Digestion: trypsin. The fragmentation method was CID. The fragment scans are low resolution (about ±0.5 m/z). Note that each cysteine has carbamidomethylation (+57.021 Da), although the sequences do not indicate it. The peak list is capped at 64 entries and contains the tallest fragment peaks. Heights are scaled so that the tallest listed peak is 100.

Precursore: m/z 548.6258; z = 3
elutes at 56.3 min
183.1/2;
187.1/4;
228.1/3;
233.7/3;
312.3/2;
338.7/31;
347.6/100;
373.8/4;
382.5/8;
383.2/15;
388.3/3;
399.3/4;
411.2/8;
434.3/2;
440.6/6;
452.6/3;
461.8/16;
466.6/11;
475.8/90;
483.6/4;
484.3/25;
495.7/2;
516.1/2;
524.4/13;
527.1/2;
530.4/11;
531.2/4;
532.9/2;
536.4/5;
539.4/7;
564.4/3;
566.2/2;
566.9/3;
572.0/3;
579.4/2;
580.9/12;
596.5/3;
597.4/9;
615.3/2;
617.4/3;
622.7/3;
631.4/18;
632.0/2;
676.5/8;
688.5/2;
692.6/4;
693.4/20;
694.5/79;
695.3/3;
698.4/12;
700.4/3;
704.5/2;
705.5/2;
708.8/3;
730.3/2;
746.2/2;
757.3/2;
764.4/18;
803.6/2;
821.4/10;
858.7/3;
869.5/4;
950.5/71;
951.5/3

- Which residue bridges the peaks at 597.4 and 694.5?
  The step is 97.1; proline (P) has residue mass 97.1 and matches it.

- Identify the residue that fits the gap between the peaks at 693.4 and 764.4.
  Measured gap 71.0 versus residue mass 71.0: a match to alanine (A).

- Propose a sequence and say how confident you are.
  IHAIEEAGEPLTPTR[+10.0083], 99%

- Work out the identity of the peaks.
  383.2 [y3]; 484.3 [y4]; 597.4 [y5]; 694.5 [y6]; 564.4 [b5]; 693.4 [b6]; 764.4 [b7]; 821.4 [b8]; 411.2 [b8 2+]; 950.5 [b9]; 475.8 [b9 2+]; 524.4 [b10 2+]; 580.9 [b11 2+]; 631.4 [b12 2+]; 579.4 [y5-H2O]; 676.5 [y6-H2O]; 347.6 [b6 2+ or y6 2+]; 695.3 [y6 13C]

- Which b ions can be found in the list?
  b5, b6, b7, b8, b9, b10, b11 and b12.

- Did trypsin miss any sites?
  None.

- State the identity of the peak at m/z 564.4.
  The peak at m/z 564.4 belongs to b5, i.e. the first 5 residues (IHAIE), charge 1+.